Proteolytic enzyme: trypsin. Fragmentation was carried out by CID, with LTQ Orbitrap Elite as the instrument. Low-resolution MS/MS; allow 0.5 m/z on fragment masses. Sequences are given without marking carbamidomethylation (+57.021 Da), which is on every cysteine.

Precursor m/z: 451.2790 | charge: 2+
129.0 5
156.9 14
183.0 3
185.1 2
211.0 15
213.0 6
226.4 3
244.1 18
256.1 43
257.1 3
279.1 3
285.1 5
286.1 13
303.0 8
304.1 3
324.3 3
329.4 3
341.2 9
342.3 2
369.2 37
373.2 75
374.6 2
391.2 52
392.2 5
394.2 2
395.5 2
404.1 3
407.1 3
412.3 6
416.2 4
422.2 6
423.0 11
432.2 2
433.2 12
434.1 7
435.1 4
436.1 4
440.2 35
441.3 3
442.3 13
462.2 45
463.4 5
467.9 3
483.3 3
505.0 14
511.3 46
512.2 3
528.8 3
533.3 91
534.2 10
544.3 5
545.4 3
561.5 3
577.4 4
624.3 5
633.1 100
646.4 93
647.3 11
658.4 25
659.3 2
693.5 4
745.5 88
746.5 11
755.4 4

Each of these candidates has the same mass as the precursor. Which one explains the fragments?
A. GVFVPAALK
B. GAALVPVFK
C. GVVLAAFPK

Answer: C

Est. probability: 99%
Matched peaks:
m/z 156.9: b(2)
m/z 244.1: y(2)
m/z 256.1: b(3)
m/z 341.2: a(4)
m/z 369.2: b(4)
m/z 373.2: y(3)-H2O or y(7)++
m/z 391.2: y(3)
m/z 392.2: y(3) isotope
m/z 412.3: a(5)
m/z 422.2: b(5)-H2O
m/z 423.0: y(8)++
m/z 440.2: b(5)
m/z 441.3: b(5) isotope
m/z 442.3: prec-H2O++
m/z 462.2: y(4)
m/z 463.4: y(4) isotope
m/z 483.3: a(6)
m/z 511.3: b(6)
m/z 512.2: b(6) isotope
m/z 533.3: y(5)
m/z 534.2: y(5) isotope
m/z 646.4: y(6)
m/z 647.3: y(6) isotope
m/z 658.4: b(7)
m/z 659.3: b(7) isotope
m/z 745.5: y(7)
m/z 746.5: y(7) isotope
m/z 755.4: b(8)